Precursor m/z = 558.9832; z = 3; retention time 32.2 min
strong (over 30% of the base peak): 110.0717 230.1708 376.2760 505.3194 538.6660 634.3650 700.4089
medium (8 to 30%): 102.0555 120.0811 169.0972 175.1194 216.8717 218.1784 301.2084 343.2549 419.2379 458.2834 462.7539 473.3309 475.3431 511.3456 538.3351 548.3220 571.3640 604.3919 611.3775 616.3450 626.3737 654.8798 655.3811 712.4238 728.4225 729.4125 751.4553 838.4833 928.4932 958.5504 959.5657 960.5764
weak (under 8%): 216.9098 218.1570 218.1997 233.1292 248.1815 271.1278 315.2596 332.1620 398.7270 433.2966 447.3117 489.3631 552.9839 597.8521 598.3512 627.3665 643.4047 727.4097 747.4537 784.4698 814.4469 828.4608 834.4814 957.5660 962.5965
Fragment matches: 102.0555 imm(E) | 230.1708 cleaved tag | 301.2084 b1 | 376.2760 y1 | 505.3194 y2 | 511.3456 b3 | 552.9839 p-H2O^3 | 616.3450 y3-H2O | 626.3737 b4 | 634.3650 y3 | 727.4097 b5 | 747.4537 y4 | 814.4469 b6 | 928.4932 b7
Likeliest peptide: [+229.1629]-APIDTSNIEEK[+229.1629] - firm, 99%
PTMs: a TMT 6/10/11-plex tag on the N-terminus and a TMT 6/10/11-plex tag on K11
Chemical formula: C67[13C]8H125N15[15N]2O25
Matched intensity: 33%
Cleavages seen: 9 of 10
From protein: Exosome complex component RRP45 (Exosc9, Q4QR75)
Observed mass: 1673.928 Da

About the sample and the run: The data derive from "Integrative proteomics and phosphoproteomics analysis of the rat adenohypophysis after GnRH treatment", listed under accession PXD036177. Species of origin: Rattus norvegicus. Recorded for this sample: material: adenohypophysis; multiplexed conditions: negative control and GnRH (gonadorelin) treated. The peptides come from proteins digested with trypsin. Spectra were acquired by HCD fragmentation; the instrument was Q Exactive HF.